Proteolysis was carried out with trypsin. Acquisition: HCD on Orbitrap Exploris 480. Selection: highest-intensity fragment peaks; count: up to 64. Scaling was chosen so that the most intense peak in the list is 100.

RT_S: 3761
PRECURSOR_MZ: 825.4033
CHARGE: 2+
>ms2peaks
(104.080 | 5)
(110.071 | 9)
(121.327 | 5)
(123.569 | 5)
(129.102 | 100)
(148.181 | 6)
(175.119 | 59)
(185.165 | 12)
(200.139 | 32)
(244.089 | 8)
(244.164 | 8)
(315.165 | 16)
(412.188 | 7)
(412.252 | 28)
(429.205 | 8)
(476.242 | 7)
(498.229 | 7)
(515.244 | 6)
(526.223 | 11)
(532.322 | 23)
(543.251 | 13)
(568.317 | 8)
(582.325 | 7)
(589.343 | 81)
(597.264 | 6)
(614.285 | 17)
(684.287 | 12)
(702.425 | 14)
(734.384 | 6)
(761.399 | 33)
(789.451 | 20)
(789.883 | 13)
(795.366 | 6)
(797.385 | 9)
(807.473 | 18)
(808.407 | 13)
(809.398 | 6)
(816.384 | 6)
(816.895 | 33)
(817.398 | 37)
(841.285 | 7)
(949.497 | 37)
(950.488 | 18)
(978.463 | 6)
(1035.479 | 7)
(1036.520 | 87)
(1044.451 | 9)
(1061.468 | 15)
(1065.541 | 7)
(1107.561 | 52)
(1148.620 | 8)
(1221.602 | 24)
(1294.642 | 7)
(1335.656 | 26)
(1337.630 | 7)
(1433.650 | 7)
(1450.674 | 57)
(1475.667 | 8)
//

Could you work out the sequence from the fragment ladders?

With m/z 825.4033 and charge 2+, the precursor has a neutral mass of 1648.792 Da.

Series: y; read from: C-terminus; start: water plus a proton (19.018):
y1 175.119: +156.101 = R
y? 532.322: +357.203 = a stretch of undetermined residues
y? 589.343: +57.021 = G
y? 702.425: +113.082 = L/I
y? 789.451: +87.026 = S
y? 949.497: +160.046 = C(+57.02)
y? 1036.520: +87.023 = S
y? 1107.561: +71.041 = A
y? 1221.602: +114.041 = N
y? 1335.656: +114.054 = N
y? 1450.674: +115.018 = D
From the final y ion to the whole peptide (MH+): 199.13 = a gap that could be A + K

Beginning at a proton (1.007), read the b ions from the N-terminus:
b2 200.139: +199.132 = a gap that could be A + K
b3 315.165: +115.026 = D
b4 429.205: +114.040 = N
b5 543.251: +114.046 = N
b6 614.285: +71.034 = A
b? 1061.468: +447.183 = a stretch of undetermined residues

Partial sequence: {199.132}DNNASC(cam)SLG{357.203}R. Read L as L or I.

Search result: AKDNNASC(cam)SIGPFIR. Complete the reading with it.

199.132: AK, 199.132 by calculation
357.203: PFI, 357.205 by calculation
Peptide mass: 1648.799 Da (calculated).

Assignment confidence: very high, 99%
Fragment matches:
175.119,y1
532.322,y4
589.343,y5
702.425,y6
789.451,y7
949.497,y8
1036.520,y9
1107.561,y10
1221.602,y11
1335.656,y12
1450.674,y13
789.883,y14++
200.139,b2
315.165,b3
429.205,b4
543.251,b5
614.285,b6
1061.468,b10
1475.667,b14
1433.650,y13-NH3
412.188,b4-NH3
526.223,b5-NH3
597.264,b6-NH3
684.287,b7-NH3
1044.451,b10-NH3
816.895,precursor-NH3++
817.398,precursor-NH3++ isotope